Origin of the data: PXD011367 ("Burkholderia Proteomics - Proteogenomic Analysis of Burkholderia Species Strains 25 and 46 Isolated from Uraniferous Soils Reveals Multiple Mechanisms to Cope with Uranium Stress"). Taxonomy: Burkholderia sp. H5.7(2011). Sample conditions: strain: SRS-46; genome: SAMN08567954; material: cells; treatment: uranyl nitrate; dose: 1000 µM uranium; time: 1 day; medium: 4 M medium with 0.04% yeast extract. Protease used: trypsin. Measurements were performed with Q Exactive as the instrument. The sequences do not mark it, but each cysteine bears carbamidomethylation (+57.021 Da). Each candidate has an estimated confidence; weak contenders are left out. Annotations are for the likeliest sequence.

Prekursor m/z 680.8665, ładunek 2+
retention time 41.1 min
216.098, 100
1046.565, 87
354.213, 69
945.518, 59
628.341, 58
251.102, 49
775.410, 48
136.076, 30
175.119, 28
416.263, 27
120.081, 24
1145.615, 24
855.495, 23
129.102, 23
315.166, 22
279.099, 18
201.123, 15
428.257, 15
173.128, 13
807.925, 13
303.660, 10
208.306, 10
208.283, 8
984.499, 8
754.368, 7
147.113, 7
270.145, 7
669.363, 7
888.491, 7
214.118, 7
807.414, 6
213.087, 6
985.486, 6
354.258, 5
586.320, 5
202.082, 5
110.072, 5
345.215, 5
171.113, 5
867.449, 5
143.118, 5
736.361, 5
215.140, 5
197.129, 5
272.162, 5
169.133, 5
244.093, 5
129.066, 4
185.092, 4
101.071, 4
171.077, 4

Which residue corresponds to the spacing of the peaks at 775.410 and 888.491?
The peaks are 113.081 apart, matching leucine or isoleucine (L/I) with residue mass 113.084.

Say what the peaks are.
{"120.081": "F immonium", "143.118": "GL-28 internal", "171.113": "GL internal", "173.128": "VT-28 internal", "175.119": "y1", "185.092": "PD-28 internal", "201.123": "VT internal", "213.087": "PD internal", "214.118": "NV internal", "216.098": "b2", "272.162": "TGL internal", "315.166": "b3", "416.263": "y4", "586.320": "b6", "628.341": "y6", "775.410": "y7", "888.491": "y8", "945.518": "y9", "1046.565": "y10"}

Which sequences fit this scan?
TNVTGLFPDAAVR
Confidence: 0.99

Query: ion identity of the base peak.
The annotation at m/z 216.098 is b2, which stands for the first 2 residues (TN), charge 1+.

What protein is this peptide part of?
MCE family protein (C5615_01570, A0A2S8J758, Burkholderia cepacia), residues 44 to 56 (shared; other genes: 18).